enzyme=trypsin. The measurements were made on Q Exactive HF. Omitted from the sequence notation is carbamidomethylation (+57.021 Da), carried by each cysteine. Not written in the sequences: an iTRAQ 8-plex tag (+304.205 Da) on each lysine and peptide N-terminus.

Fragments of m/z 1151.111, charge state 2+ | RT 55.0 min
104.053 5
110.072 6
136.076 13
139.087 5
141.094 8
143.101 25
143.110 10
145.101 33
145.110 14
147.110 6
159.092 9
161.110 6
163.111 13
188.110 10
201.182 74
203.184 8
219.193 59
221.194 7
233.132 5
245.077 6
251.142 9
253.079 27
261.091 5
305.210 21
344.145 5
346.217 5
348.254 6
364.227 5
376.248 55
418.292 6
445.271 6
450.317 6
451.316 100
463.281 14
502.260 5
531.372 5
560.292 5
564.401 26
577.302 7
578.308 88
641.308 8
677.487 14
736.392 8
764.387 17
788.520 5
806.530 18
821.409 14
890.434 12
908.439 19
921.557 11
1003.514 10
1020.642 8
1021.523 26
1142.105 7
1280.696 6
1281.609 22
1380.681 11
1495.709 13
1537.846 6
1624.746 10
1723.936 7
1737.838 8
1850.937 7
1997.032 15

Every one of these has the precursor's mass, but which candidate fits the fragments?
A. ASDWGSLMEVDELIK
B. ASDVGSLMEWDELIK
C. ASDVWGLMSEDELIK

Answer: A
Matched b and y fragment ions: 21 for A, 14 for B and 14 for C.

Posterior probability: 0.99
Interpreted peaks:
| m/z | ion |
|---|---|
| 104.053 | imm M |
| 159.092 | imm W |
| 245.077 | internal DE |
| 261.091 | internal ME |
| 305.210 | intact tag |
| 344.145 | internal EVD |
| 348.254 | a_1+ |
| 376.248 | b_1+ |
| 445.271 | b_2-H2O+ |
| 451.316 | y_1+ |
| 463.281 | b_2+ |
| 560.292 | b_3-H2O+ |
| 564.401 | y_2+ |
| 578.308 | b_3+ |
| 677.487 | y_3+ |
| 736.392 | a_4+ |
| 764.387 | b_4+ |
| 788.520 | y_4-H2O+ |
| 806.530 | y_4+ |
| 821.409 | b_5+ |
| 890.434 | b_6-H2O+ |
| 908.439 | b_6+ |
| 921.557 | y_5+ |
| 1003.514 | b_7-H2O+ |
| 1021.523 | b_7+ |
| 1142.105 | precursor-H2O++ |
| 1280.696 | y_8+ |
| 1281.609 | b_9+ |
| 1380.681 | b_10+ |
| 1495.709 | b_11+ |
| 1537.846 | y_11+ |
| 1624.746 | b_12+ |
| 1723.936 | y_12+ |
| 1737.838 | b_13+ |
| 1850.937 | b_14+ |